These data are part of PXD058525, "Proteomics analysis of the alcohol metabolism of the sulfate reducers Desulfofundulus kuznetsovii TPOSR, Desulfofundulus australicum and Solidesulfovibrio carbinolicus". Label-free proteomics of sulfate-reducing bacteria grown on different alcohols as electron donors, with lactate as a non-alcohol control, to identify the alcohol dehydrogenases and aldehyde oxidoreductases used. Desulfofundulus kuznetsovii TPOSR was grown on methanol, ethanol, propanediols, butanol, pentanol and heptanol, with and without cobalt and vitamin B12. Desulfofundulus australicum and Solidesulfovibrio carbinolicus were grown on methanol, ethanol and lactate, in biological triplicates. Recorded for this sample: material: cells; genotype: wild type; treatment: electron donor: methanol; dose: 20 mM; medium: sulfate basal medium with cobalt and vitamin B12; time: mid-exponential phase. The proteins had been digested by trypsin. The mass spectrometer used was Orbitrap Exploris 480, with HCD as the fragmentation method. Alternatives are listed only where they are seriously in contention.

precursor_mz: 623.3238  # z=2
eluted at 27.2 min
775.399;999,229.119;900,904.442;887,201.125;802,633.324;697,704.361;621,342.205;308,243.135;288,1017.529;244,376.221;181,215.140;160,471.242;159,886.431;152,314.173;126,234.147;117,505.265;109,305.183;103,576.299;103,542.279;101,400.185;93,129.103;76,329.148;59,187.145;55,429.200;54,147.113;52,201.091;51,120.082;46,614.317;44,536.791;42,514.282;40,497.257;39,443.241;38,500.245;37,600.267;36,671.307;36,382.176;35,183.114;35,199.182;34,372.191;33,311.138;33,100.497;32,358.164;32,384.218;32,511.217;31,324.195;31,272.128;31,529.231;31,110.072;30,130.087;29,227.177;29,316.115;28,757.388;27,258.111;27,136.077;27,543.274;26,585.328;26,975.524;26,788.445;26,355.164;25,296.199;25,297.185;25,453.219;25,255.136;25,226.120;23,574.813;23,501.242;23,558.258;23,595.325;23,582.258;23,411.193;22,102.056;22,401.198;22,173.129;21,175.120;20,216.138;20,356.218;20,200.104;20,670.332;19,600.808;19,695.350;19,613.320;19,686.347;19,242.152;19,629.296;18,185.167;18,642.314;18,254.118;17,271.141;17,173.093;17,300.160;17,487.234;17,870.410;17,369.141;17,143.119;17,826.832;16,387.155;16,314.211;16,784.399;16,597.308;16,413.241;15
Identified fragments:
m/z 147.113: y1 +K
m/z 234.147: y2 +S
m/z 305.183: y3 +A
m/z 376.221: y4 +A
m/z 505.265: y5 +E
m/z 576.299: y6 +A
m/z 633.324: y7 +G
m/z 704.361: y8 +A
m/z 775.399: y9 +A
m/z 904.442: y10 +E
m/z 1017.529: y11 +L
m/z 229.119: b2 +DL
m/z 342.205: b3 +L
m/z 471.242: b4 +E
m/z 542.279: b5 +A
m/z 613.320: b6 +A
m/z 129.103: y1-H2O
m/z 130.087: y1-NH3
m/z 216.138: y2-H2O
m/z 686.347: y8-H2O
m/z 757.388: y9-H2O
m/z 886.431: y10-H2O
m/z 324.195: b3-H2O
m/z 201.125: a2
m/z 314.211: a3
m/z 585.328: a6
m/z 614.317: p-H2O²⁺
m/z 199.182: int LL-CO
m/z 200.104: int AAG
m/z 215.140: int LE-CO
m/z 227.177: int LL
m/z 243.135: int LE
m/z 258.111: int GAE
m/z 271.141: int AAGA
m/z 272.128: int EAA
m/z 314.173: int LEA
m/z 329.148: int EAAG
m/z 356.218: int LLE
m/z 102.056: immonium E
Proposed peptide: DLLEAAGAEAASK
Certainty: secure, 99%
Modified residues: none | Mass error: +6.6 ppm | Backbone bonds with an ion: 11 of 12 | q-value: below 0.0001 | From protein: ATP synthase subunit b (atpF, A0A4P6HQP9) | Location: 90-102 | Precursor neutral mass: 1244.633 Da | Order not fixed by the main ion series: D1-L2